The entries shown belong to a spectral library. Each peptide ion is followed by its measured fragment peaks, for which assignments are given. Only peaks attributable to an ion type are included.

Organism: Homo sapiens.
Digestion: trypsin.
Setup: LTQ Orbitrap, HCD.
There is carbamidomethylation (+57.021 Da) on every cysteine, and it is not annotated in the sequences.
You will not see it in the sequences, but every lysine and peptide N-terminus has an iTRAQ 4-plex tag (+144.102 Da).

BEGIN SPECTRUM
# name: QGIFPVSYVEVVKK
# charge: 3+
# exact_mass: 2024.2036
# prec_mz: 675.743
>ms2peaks
(120.081,50) imm F, (136.076,18) imm Y, (273.170,7) b1, (291.216,100) y1,
(330.193,6) b2, (331.747,7) y3^2, (381.283,12) y4^2, (415.281,25) a3,
(443.276,36) b3, (445.803,7) y5^2, (495.338,10) y6^2, (562.349,8) a4,
(563.419,19) y2, (590.344,32) b4, (620.385,11) y8^2, (662.487,19) y3,
(670.073,9) parent-NH3^3, (718.445,14) y10^2, (761.558,8) y4, (786.468,7) b6,
(791.984,6) y11^2, (890.596,7) y5
END SPECTRUM
Match probability: 0.99

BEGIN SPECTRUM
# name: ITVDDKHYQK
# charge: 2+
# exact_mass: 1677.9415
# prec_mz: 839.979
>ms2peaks
(110.071,14) imm H, (145.108,38) cleaved tag, (274.186,9) y1-NH3, (291.213,100) y1,
(401.262,22) y2-H2O, (402.244,56) y2-NH3, (410.262,11) internal KH, (419.273,15) y2,
(430.313,11) a3, (458.307,14) b3, (496.298,76) y5^2, (573.337,47) b4,
(582.335,64) y3, (688.361,45) b5, (711.383,14) y9^2, (719.392,41) y4,
(831.469,10) parent-NH3^2, (960.558,10) b6
END SPECTRUM
Match probability: 0.99

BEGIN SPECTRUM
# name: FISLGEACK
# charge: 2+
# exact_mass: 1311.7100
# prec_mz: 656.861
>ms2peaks
(120.081,29) imm F, (145.108,76) cleaved tag, (264.182,7) a1, (291.213,100) y1,
(292.176,24) b1, (405.260,11) b2, (434.216,6) y2-NH3, (451.243,83) y2,
(464.298,6) a3, (474.281,77) b3-H2O, (492.290,17) b3, (522.281,80) y3,
(587.366,14) b4-H2O, (633.310,10) y4-H2O, (651.323,18) y4, (690.336,6) y5-H2O,
(708.344,88) y5, (791.437,8) b6, (821.431,18) y6, (908.461,22) y7,
(1021.545,9) y8
END SPECTRUM
Match probability: 0.99

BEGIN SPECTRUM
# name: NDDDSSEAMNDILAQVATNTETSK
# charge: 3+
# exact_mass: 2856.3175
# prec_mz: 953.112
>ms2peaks
(145.108,29) cleaved tag, (291.215,92) y1, (378.248,100) y2, (479.295,96) y3,
(489.206,40) b3, (604.233,43) b4, (608.334,26) y4, (691.263,30) b5,
(709.382,49) y5, (907.347,23) b7, (924.467,22) y7, (978.382,26) b8,
(995.508,29) y8
END SPECTRUM
Match probability: 0.99

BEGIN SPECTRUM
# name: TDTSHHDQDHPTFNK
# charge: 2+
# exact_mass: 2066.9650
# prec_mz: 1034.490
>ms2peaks
(110.071,25) imm H, (145.109,19) cleaved tag, (291.214,77) y1, (361.182,51) b2,
(388.230,30) y2-NH3, (405.257,70) y2, (444.220,29) b3-H2O, (531.253,28) b4-H2O,
(549.263,18) b4, (552.325,41) y3, (635.360,21) y4-H2O, (653.372,27) y4,
(658.326,19) a5, (668.312,33) b5-H2O, (686.319,17) b5, (750.424,100) y5
END SPECTRUM
Match probability: 0.99

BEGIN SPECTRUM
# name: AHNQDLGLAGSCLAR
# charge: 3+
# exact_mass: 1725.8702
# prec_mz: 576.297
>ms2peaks
(110.071,14) imm H, (133.042,4) imm C(cam), (158.092,3) y1-NH3, (175.119,12) y1,
(177.108,11) b2^2, (216.150,5) b1, (229.129,3) y2-NH3, (234.129,27) b3^2,
(243.108,8) internal NQ, (246.156,5) y2, (252.110,5) internal HN, (289.644,16) b4-NH3^2,
(298.158,26) b4^2, (325.212,6) a2, (346.667,9) b5-H2O^2, (347.158,23) b5-NH3^2,
(353.207,30) b2, (355.671,50) b5^2, (359.240,11) y3, (403.209,4) b6-H2O^2,
(412.213,4) b6^2, (431.718,8) b7-H2O^2, (432.211,23) b7-NH3^2, (439.255,4) a3,
(440.724,56) b7^2, (467.249,29) b3, (495.195,4) internal HNQD, (519.270,16) y4,
(595.309,11) b4, (606.302,17) y5, (646.302,3) y6-NH3, (663.324,100) y6,
(692.326,6) b5-H2O, (693.309,4) b5-NH3, (710.335,46) b5, (734.360,98) y7,
(823.420,4) b6, (847.445,8) y8, (880.439,13) b7, (904.465,15) y9
END SPECTRUM
Match probability: 0.99